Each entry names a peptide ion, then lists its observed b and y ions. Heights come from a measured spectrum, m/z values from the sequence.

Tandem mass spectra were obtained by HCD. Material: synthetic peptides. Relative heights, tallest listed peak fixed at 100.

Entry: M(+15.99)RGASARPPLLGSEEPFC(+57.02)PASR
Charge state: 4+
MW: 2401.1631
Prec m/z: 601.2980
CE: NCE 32
# m/z	intensidade	atribuição
175.119	12	y1
215.624	11	y4^2+
262.151	5	y2
295.639	5	y5^2+
333.188	4	y3
369.174	4	y6^2+
417.700	33	y7^2+
430.241	84	y4
527.285	25	b10^2+
583.827	17	b11^2+
590.259	47	y10^2+
590.271	47	y5
612.338	22	b12^2+
655.854	16	b13^2+
720.375	57	b14^2+
737.340	26	y6
784.896	100	b15^2+
833.422	5	b16^2+
834.393	43	y7
906.957	19	y16^2+

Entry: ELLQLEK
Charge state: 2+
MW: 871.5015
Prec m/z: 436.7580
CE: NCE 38
# m/z	intensidade	atribuição
147.113	100	y1
243.134	29	b2
276.155	56	y2
389.239	65	y3
517.298	27	y4
630.382	50	y5

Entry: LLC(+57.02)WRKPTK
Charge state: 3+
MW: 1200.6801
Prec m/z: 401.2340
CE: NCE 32
# m/z	intensidade	atribuição
147.113	27	y1
173.110	1	y3^2+
227.175	7	b2
248.160	12	y2
315.208	1	y5^2+
345.213	21	y3
387.206	1	b3
408.248	10	y6^2+
473.308	7	y4
488.263	100	y7^2+
544.805	89	y8^2+
629.409	10	y5
815.489	27	y6
857.481	1	b6
975.519	11	y7

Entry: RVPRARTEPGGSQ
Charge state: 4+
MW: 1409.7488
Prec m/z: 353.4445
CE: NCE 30
# m/z	intensidade	atribuição
147.076	18	y1
255.169	3	b4^2+
256.177	4	b2
322.858	53	b8^3+
353.230	2	b3
355.209	11	b9^3+
368.738	3	b6^2+
374.216	58	b10^3+
393.223	100	b11^3+
422.234	44	b12^3+
483.783	5	b8^2+
532.310	2	b9^2+
560.820	9	b10^2+
589.331	35	b11^2+

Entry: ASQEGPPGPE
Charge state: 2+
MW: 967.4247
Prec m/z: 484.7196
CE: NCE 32
# m/z	intensidade	atribuição
148.060	3	y1
159.076	7	b2
245.113	100	y2
287.135	7	b3
302.135	19	y3
399.187	39	y4
416.178	10	b4
473.199	5	b5
496.240	72	y5
553.262	35	y6
570.252	4	b6
667.305	1	b7
682.304	1	y7
724.326	13	b8

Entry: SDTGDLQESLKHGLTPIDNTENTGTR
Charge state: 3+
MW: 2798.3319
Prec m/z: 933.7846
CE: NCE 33
# m/z	intensidade	atribuição
175.119	21	y1
203.066	31	b2
304.114	11	b3
333.188	9	y3
434.236	9	y4
476.162	22	b5
548.279	19	y5
589.246	11	b6
609.291	37	y11^2+
659.815	10	y12^2+
677.321	12	y6
684.823	12	b13^2+
778.369	21	y7
813.398	12	y15^2+
877.445	12	y16^2+
892.412	57	y8
977.503	22	y18^2+
1007.439	42	y9
1042.024	17	y19^2+
1106.054	9	y20^2+
1120.523	15	y10
1217.576	100	y11
1248.620	9	y23^2+
1318.623	32	y12
1431.707	10	y13
1488.729	21	y14
1625.788	15	y15

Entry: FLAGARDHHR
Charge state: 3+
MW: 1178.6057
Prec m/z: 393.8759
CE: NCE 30
# m/z	intensidade	atribuição
175.119	22	y1
261.160	6	b2
312.178	3	y2
424.715	16	y7^2+
449.237	19	y3
460.234	100	y8^2+
516.776	36	y9^2+
564.264	1	y4

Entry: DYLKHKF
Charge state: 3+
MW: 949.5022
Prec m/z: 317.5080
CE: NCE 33
# m/z	intensidade	atribuição
166.086	67	y1
216.124	6	y3^2+
279.098	5	b2
280.171	16	y4^2+
294.181	85	y2
336.713	47	y5^2+
418.245	16	y6^2+
431.240	100	y3
559.335	48	y4
672.419	14	y5